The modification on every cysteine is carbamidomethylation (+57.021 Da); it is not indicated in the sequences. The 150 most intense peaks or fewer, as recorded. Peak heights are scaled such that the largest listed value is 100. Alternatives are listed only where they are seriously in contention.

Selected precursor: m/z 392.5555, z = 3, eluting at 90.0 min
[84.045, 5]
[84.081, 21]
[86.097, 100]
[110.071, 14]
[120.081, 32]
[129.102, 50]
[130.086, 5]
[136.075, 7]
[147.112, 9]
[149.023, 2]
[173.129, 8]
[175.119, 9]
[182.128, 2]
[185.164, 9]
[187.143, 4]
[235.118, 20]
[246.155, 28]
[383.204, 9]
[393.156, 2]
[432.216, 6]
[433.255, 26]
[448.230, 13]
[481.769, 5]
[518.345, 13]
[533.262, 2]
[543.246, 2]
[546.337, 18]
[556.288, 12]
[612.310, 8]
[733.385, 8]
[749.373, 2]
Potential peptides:
1) RLYLPTADAR: secure, 99%
Modifications: none; Calculated monoisotopic mass: 1174.6459 Da; Intensity explained: 48%; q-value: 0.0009; Observed mass: 1174.645 Da; Residues the ladder does not order: R1-Y3, A7-D8
Fragment ions: 86.097: imm L/I | 246.155: y2 | 433.255: b3 | 546.337: b4 | 518.345: a4 | 175.119: y1 | 612.310: y6-H2O | 136.075: imm Y | 432.216: y4 | 533.262: y5

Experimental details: The material is from Pseudomonas putida KT2440. Recorded for this sample: strain: PaW85 (KT2440 isogenic); material: whole cells; genotype: rluA deletion; medium: M9 glucose + casamino acids; time: mid-log phase. Proteins were cut into peptides with trypsin. Data acquired on LTQ Orbitrap XL.